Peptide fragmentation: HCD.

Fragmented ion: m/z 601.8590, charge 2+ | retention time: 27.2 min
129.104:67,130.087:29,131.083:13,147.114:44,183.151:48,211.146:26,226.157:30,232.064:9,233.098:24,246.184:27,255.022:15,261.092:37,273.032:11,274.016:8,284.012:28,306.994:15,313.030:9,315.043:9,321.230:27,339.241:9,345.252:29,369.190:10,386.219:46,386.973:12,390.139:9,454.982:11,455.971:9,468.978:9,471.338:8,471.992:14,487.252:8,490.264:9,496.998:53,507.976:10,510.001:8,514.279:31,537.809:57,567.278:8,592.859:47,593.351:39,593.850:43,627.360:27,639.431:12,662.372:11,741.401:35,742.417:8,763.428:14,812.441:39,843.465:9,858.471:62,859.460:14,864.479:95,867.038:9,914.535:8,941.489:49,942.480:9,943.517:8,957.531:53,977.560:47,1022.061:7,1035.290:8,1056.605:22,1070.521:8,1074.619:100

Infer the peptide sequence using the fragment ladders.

Precursor neutral mass is 1201.703 Da (m/z 601.8590, charge state 2+).

y series, C-terminal end first, starting from the mass of water plus a proton (19.018):
y1 147.114: +128.096 = K
y2 246.184: +99.070 = V
y3 345.252: +99.068 = V
y? 662.372: +317.120 = possibly M + W (order not shown)
y? 763.428: +101.056 = T
y? 864.479: +101.051 = T
y? 977.560: +113.081 = L/I
y? 1074.619: +97.059 = P
Remaining mass between the last y ion and MH+: 128.09 = K

In the b series, reading runs from the N-terminus and begins at a proton (1.007):
b2 226.157: +225.150 = possibly K + P (order not shown)
b3 339.241: +113.084 = L/I
b? 858.471: +519.230 = a gap (residues unknown)
b? 957.531: +99.060 = V
b? 1056.605: +99.074 = V
Spacing between the final b ion and MH+ minus water: 128.10 = K

What the steps support is KPLTT(317.120 Da)VVK; they leave the rest open. L is written for L/I.

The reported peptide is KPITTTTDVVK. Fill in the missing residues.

317.120: TTD, 317.122 by calculation
The peptide's calculated mass is 1201.692 Da.

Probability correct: 0.99
Peaks accounted for:
m/z 1074.619: y10+
m/z 864.479: y8+
m/z 129.104: y1-H2O+
m/z 858.471: b8+
m/z 537.809: y10++
m/z 957.531: b9+
m/z 183.151: int(PI-CO)
m/z 977.560: y9+
m/z 592.859: parent-H2O++
m/z 147.114: y1+
m/z 593.850: parent-NH3++ isotope
m/z 593.351: parent-NH3++
m/z 226.157: b2+
m/z 130.087: y1-NH3+
m/z 345.252: y3+
m/z 321.230: b3-H2O+
m/z 246.184: y2+
m/z 211.146: int(PI)
m/z 1056.605: b10+
m/z 763.428: y7+
m/z 662.372: y6+
m/z 339.241: b3+